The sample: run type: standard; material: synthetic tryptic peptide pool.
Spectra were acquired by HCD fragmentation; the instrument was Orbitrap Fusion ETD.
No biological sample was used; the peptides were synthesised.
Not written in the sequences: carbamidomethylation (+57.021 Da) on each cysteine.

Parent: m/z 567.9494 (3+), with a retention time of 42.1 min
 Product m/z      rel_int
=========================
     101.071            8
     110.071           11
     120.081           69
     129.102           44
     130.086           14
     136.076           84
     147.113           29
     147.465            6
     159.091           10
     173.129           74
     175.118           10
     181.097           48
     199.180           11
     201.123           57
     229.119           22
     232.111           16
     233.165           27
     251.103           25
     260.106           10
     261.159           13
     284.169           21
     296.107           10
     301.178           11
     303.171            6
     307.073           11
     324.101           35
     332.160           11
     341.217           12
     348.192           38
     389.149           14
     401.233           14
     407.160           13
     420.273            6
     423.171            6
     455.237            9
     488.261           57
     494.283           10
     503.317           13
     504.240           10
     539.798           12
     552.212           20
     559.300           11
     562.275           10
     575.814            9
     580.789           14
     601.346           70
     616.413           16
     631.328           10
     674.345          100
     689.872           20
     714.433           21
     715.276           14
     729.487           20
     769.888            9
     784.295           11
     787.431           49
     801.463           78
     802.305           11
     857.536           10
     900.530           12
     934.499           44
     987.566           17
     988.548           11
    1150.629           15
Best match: YCVEYSVSIIGFHK
Conf.: 99%
Runners-up: none in contention
Precursor error: +1.8 ppm
Backbone bonds with an ion: 12 of 13
Measured neutral mass: 1700.826 Da
Stretches of unproven order: G11-F12
Interpreted peaks:
147.113  y1
284.169  y2
488.261  y4
601.346  y5
301.178  y5++
714.433  y6
801.463  y7
401.233  y7++
900.530  y8
987.566  y9
494.283  y9++
1150.629  y10
575.814  y10++
689.872  y12++
769.888  y13++
324.101  b2
423.171  b3
552.212  b4
715.276  b5
802.305  b6
129.102  y1-H2O
130.086  y1-NH3
631.328  y11-H2O++
784.295  b6-H2O
296.107  a2
562.275  precursor-NH3+++
173.129  internal SI-CO
201.123  internal SI
229.119  internal VE
232.111  internal CV-CO
251.103  internal YS
260.106  internal CV
389.149  internal CVE
455.237  internal IGFH
110.071  immonium H
120.081  immonium F
136.076  immonium Y